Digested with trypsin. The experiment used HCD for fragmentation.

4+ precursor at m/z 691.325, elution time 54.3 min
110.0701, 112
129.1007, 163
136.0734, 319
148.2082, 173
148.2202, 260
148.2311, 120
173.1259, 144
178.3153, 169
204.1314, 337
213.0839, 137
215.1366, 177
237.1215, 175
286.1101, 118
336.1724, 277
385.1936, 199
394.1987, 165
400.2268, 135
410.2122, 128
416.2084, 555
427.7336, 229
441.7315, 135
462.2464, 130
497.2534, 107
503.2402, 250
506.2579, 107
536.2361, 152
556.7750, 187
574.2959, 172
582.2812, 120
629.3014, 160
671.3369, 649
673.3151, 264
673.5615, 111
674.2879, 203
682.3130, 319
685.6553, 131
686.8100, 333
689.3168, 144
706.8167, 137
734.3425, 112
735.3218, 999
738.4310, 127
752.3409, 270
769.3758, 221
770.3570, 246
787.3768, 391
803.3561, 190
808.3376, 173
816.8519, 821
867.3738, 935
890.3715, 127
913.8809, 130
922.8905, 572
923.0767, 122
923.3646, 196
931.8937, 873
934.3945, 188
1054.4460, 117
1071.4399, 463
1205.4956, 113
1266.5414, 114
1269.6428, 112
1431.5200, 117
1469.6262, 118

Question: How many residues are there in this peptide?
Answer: It has 25 residues.

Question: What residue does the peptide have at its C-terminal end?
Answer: Lysine, i.e. K.

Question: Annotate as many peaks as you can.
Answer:
ion	m/z
y2	204.1314
y4	416.2084
y5	503.2402
y6	689.3168
y7	803.3561
y8	934.3945
y9	1071.4399
y9^2	536.2361
y12^2	706.8167
y13	1469.6262
y13^2	735.3218
y14^2	816.8519
y15^2	867.3738
y16^2	931.8937
b8	787.3768
b8^2	394.1987
y1-H2O	129.1007
y14-NH3^2	808.3376
y16-H2O^2	922.8905
b6-NH3	582.2812
b8-H2O	769.3758
b8-NH3	770.3570
b8-H2O^2	385.1936
b9-H2O^2	441.7315
b10-H2O^2	506.2579
b11-H2O^2	556.7750
p-H2O^4	686.8100
internal PD	213.0839
internal TI	215.1366
internal GNN	286.1101
internal PTSTIE	629.3014
imm. H	110.0701
imm. Y	136.0734

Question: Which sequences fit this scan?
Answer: QGSKPTSTIETYGNNIHMNWSPDGK - 99%